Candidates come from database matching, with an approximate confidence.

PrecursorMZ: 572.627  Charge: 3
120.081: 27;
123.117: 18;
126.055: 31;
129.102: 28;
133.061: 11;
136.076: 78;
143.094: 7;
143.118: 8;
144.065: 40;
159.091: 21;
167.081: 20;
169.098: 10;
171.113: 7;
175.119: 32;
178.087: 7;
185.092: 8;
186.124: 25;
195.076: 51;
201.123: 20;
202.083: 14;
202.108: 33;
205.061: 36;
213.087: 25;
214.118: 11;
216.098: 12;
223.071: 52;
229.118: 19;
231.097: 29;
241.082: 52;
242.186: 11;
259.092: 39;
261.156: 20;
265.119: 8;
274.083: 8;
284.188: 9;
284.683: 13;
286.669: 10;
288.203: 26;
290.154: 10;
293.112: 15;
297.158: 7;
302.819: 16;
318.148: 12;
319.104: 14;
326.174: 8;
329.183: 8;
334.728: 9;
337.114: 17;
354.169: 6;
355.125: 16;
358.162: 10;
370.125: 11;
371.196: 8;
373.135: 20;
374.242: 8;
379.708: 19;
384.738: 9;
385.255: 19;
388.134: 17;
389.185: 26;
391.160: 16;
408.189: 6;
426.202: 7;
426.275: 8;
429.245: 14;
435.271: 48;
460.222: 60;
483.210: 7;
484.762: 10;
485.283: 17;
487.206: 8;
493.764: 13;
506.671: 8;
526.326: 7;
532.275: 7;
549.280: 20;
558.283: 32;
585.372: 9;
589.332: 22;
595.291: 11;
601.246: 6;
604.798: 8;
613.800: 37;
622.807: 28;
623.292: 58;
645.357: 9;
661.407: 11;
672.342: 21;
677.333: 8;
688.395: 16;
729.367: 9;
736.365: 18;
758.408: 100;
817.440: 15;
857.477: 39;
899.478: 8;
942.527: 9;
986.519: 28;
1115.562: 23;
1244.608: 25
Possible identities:
* (cam)-M(ox)LAAYLYEVSQLKN (0.90)
Modifications: carbamidomethylation on the N-terminus and oxidation on M1; Backbone bonds with an ion: 12 of 13; Neutral mass: 1714.859 Da; Stretches of unproven order: S10-Q11
Peak labels: y1 at 133.06, imm(Y) at 136.08, b1 at 205.06, y2 at 261.16, a2 at 290.15, b2 at 318.15, y3 at 374.24, b3 at 389.19, b4 at 460.22, y5 at 589.33, a5 at 595.29, b5 at 623.29, y6 at 688.40, b6 at 736.37, y7 at 817.44

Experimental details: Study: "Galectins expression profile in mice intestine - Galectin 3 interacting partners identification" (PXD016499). Taxonomy: Mus musculus. Conditions of this sample: strain: C57BL/6; material: jejunum enterocytes. The protein sample was treated with trypsin for digestion. These are HCD spectra.